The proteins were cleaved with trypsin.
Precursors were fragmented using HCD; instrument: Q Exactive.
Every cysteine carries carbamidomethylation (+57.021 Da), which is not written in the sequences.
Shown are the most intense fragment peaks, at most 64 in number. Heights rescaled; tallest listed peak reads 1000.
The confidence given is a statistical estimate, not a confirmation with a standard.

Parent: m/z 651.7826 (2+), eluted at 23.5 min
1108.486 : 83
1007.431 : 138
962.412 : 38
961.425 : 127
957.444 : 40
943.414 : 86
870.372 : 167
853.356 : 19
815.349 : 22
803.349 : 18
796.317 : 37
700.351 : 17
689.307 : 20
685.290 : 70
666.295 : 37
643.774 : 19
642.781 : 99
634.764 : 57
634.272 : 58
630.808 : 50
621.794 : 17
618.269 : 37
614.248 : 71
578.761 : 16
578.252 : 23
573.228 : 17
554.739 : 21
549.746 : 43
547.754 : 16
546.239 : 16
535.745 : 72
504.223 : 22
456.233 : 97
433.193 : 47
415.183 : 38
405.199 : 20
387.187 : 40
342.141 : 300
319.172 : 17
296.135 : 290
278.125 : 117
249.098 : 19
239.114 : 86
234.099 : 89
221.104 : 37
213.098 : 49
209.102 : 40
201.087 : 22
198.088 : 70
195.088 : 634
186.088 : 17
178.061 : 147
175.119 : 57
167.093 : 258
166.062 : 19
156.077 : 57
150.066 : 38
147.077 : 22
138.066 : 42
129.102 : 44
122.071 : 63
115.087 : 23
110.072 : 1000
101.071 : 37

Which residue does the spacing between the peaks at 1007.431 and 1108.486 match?
With a residue mass of 101.048, threonine (T) matches the gap of 101.055.

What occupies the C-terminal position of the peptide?
The residue is glutamate (E).

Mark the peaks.
101.071 = imm Q, 110.072 = imm H, 167.093 = a2, 186.088 = int. GQ, 195.088 = b2, 221.104 = int. HT-H2O, 239.114 = int. HT, 278.125 = b3-H2O, 296.135 = b3, 342.141 = y3, 405.199 = a4, 415.183 = b4-H2O, 433.193 = b4, 504.223 = y10 2+, 549.746 = b11 2+, 554.739 = y11 2+, 578.252 = b12 2+, 614.248 = y6, 618.269 = b6, 642.781 = prec-H2O 2+, 685.290 = y7, 689.307 = b7, 796.317 = y8-NH3, 815.349 = b9-H2O, 853.356 = y9-NH3, 870.372 = y9, 943.414 = b10-H2O, 961.425 = b10, 1007.431 = y10, 1108.486 = y11

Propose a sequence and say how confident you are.
GHTHGQAGSQHGE 0.99

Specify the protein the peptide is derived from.
Filaggrin-2 (FLG2, Q5D862), residues 1823 to 1835.